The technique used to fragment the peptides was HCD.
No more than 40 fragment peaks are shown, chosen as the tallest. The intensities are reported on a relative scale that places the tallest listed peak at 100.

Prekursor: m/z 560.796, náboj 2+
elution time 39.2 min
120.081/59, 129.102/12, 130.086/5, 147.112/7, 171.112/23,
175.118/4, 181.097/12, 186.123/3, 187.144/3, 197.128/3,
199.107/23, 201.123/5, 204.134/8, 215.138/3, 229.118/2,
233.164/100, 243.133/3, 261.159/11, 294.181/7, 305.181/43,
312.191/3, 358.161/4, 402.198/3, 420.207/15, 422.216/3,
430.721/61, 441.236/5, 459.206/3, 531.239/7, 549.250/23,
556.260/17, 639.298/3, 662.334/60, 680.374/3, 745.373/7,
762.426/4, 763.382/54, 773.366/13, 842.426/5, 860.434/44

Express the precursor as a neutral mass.
1119.577 Da, i.e. (m/z − 1.00728) × 2.

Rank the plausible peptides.
- FIPTIEDTGK | 99%

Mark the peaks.
- 147.112: y1
- 204.134: y2
- 305.181: y3
- 420.207: y4
- 549.250: y5
- 662.334: y6
- 763.382: y7
- 860.434: y8
- 430.721: y8²⁺
- 261.159: b2
- 129.102: y1-H2O
- 130.086: y1-NH3
- 186.123: y2-H2O
- 402.198: y4-H2O
- 531.239: y5-H2O
- 745.373: y7-H2O
- 842.426: y8-H2O
- 233.164: a2
- 171.112: internal PT-CO
- 181.097: internal PT-H2O
- 187.144: internal TI-CO
- 197.128: internal TI-H2O
- 199.107: internal PT
- 215.138: internal TI
- 243.133: internal IE
- 294.181: internal IPT-H2O
- 312.191: internal IPT
- 358.161: internal IED
- 441.236: internal PTIE
- 459.206: internal TIED
- 556.260: internal PTIED
- 120.081: imm. F

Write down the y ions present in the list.
y1, y2, y3, y4, y5, y6, y7 and y8.

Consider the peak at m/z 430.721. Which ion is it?
The peak at m/z 430.721 is y8²⁺: the last 8 residues (PTIEDTGK), charge 2+.

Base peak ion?
m/z 233.164 represents a2, namely the first 2 residues (FI), charge 1+, minus CO.

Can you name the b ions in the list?
b2.